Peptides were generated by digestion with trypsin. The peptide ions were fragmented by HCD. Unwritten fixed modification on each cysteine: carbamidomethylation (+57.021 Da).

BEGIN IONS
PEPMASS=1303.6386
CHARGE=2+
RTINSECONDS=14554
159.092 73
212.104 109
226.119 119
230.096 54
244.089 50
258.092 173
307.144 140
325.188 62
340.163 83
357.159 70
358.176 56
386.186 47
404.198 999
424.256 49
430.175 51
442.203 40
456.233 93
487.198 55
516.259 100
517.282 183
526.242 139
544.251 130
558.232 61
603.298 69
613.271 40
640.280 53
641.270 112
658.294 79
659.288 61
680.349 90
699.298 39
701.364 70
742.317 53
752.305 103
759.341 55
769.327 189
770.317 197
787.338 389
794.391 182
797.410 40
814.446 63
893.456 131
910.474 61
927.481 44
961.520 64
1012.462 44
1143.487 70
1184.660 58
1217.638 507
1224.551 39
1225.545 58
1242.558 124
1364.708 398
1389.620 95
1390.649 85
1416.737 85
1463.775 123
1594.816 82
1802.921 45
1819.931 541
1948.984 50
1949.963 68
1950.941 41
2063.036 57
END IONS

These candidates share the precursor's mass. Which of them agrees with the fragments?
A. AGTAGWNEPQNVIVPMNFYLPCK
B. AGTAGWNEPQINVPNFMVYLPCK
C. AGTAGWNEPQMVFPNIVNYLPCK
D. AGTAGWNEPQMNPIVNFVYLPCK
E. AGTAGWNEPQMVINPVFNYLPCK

Answer: C, AGTAGWNEPQMVFPNIVNYLPCK. Series b and y, matched ions: 15 for A, 14 for B, 22 for C, 16 for D and 19 for E.

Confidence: 0.99
Matched peaks: 159.092: Imm-W; 212.104: b3-H2O; 226.119: internal-PQ; 230.096: internal-PC-CO; 258.092: internal-PC; 307.144: y2; 325.188: internal-PNI; 340.163: b5-H2O; 357.159: internal-PQM; 358.176: b5; 386.186: y3-H2O; 404.198: y3; 424.256: internal-PNIV; 430.175: internal-WNE; 456.233: internal-PQMV; 487.198: internal-GWNE; 516.259: a6; 517.282: y4; 526.242: b6-H2O; 544.251: b6; 603.298: internal-PQMVF; 640.280: b7-H2O; 641.270: b7-NH3; 658.294: b7; 680.349: y5; 701.364: internal-PNIVNY; 759.341: a8; 769.327: b8-H2O; 770.317: b8-NH3; 787.338: b8; 794.391: y6; 893.456: y7; 910.474: y15++; 1012.462: b10; 1143.487: b11; 1217.638: y10; 1224.551: b12-H2O; 1225.545: b12-NH3; 1242.558: b12; 1364.708: y11; 1389.620: b13; 1463.775: y12; 1594.816: y13; 1802.921: y15-NH3; 1819.931: y15; 1948.984: y16; 2063.036: y17